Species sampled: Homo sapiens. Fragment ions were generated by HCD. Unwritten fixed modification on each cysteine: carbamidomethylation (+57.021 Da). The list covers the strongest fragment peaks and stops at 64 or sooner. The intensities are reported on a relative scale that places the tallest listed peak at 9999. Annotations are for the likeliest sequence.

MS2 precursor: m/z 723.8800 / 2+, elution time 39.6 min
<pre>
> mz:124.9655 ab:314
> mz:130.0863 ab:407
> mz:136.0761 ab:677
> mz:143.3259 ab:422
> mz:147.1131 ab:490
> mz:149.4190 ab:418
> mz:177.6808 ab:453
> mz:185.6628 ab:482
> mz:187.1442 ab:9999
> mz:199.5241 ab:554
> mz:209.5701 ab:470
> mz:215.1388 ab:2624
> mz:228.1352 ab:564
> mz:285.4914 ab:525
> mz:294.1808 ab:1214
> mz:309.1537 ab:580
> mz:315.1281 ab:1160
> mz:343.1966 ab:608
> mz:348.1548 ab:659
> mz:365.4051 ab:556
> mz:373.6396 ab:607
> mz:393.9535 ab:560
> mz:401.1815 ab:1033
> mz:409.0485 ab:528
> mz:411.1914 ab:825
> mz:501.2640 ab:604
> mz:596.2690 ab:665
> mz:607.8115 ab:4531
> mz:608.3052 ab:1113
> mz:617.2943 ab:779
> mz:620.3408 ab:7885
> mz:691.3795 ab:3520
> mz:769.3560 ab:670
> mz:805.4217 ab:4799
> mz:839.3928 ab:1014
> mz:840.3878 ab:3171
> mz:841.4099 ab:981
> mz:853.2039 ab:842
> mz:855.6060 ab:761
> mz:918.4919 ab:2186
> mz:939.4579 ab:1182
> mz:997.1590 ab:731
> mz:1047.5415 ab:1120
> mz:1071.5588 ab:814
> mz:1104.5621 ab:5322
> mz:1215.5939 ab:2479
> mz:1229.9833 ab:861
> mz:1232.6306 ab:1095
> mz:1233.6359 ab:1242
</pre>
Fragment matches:
y1: 147.1131
y2: 294.1808
y5: 620.3408
y6: 691.3795
y7: 805.4217
y8: 918.4919
y9: 1047.5415
y10: 1104.5621
y11: 1232.6306
b2: 215.1388
b3: 343.1966
y1-NH3: 130.0863
y11-NH3: 1215.5939
y11-H2O^2: 607.8115
y11-NH3^2: 608.3052
a2: 187.1442
int. LN: 228.1352
int. QGE: 315.1281
y11 13C: 1233.6359
ID: TIQGELNAPTQFK
Estimated probability: 0.99
Alternative assignments: none found
PTMs: none | Elemental formula: C64H103N17O21 | Monoisotopic mass: 1445.7514 Da | Precursor error: -4.1 ppm | Backbone bonds with an ion: 9 of 12 | Protein: Nucleoporin p54 (NUP54, Q7Z3B4) | Protein positions: 416-428 | Organism: Homo sapiens | Neutral mass: 1445.745 Da